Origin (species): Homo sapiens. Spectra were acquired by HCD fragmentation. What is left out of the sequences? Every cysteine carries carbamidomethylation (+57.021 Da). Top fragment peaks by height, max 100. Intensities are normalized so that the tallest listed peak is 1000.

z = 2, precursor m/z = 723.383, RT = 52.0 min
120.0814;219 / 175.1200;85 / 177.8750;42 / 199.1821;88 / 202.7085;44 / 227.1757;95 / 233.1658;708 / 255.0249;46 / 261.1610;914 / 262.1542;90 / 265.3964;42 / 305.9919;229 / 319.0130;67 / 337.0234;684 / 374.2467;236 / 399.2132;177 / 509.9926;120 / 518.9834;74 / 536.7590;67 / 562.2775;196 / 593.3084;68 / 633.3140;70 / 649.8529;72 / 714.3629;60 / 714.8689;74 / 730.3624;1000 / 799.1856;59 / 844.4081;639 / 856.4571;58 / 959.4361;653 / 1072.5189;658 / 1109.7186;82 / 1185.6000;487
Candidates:
- FLLLDNPAYHSR (99%)
Molecular formula: C67H100N18O18
Theoretical neutral mass: 1444.7463 Da
Matched intensity: 80%
Neutral mass: 1444.751 Da
Residues the ladder does not order: none
Peaks accounted for:
120.0814	imm(F)
175.1200	y1+
199.1821	int. LL-CO
227.1757	int. LL
233.1658	a2+
261.1610	b2+
262.1542	y2+
374.2467	b3+
399.2132	y3+
536.7590	y9++
562.2775	y4+
593.3084	y10++
633.3140	y5+
649.8529	y11++
714.8689	prec-NH3++
730.3624	y6+
844.4081	y7+
959.4361	y8+
1072.5189	y9+
1185.6000	y10+